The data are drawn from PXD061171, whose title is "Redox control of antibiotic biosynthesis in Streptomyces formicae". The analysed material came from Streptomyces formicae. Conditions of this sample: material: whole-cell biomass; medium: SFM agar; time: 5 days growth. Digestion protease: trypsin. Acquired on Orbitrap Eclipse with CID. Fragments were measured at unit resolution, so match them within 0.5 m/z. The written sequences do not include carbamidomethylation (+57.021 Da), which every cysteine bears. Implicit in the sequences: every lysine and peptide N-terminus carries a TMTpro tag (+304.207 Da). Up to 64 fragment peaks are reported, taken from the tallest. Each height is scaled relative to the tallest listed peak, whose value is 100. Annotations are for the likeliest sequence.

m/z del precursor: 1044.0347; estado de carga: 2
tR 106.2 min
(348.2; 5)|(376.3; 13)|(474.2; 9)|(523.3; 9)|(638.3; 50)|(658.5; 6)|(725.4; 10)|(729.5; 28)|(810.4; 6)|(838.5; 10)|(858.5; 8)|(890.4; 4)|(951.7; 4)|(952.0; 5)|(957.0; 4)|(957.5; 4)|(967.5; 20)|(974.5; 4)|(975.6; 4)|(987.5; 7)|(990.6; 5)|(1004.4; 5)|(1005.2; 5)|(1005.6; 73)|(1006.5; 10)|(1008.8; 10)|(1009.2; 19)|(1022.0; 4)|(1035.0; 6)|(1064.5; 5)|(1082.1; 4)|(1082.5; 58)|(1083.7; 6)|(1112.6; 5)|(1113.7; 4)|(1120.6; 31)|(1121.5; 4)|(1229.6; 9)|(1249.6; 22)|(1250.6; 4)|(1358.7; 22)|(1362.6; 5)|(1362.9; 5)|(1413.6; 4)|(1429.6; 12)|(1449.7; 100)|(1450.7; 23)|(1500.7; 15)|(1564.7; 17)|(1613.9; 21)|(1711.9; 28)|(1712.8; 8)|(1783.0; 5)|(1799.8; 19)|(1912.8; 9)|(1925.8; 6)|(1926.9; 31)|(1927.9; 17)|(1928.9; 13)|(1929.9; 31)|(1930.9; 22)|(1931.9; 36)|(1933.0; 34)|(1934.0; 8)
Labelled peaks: 474.2 = y4, 658.5 = y6, 729.5 = y7, 858.5 = y8, 1005.6 = y9, 1120.6 = y10, 1249.6 = y11, 1362.6 = y12, 1449.7 = y13, 1564.7 = y14, 1711.9 = y15, 376.3 = b1, 523.3 = b2, 638.3 = b3, 725.4 = b4, 838.5 = b5, 967.5 = b6, 1082.5 = b7, 1229.6 = b8, 1358.7 = b9, 1429.6 = b10, 1500.7 = b11, 1613.9 = b12, 1799.8 = b14, 987.5 = y9-H2O, 1064.5 = b7-H2O, 348.2 = a1, 810.4 = a5, 1035.0 = precursor-H2O++, 1006.5 = y9 iso1, 1083.7 = b7 iso1, 1121.5 = y10 iso1, 1250.6 = y11 iso1, 1450.7 = y13 iso1, 1712.8 = y15 iso1
Interpretation: AFDSLEDFEAAIGELR [high, 99%]
PTMs: only the fixed ones | Precursor mass error: +0.2 ppm | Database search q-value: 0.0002 | From protein: Transcriptional repressor NrdR (nrdR, A0A291QGL6) | Protein positions: 130-145 | Taxon: Streptomyces formicae | Residues the ladder does not order: G13-E14, L15-R16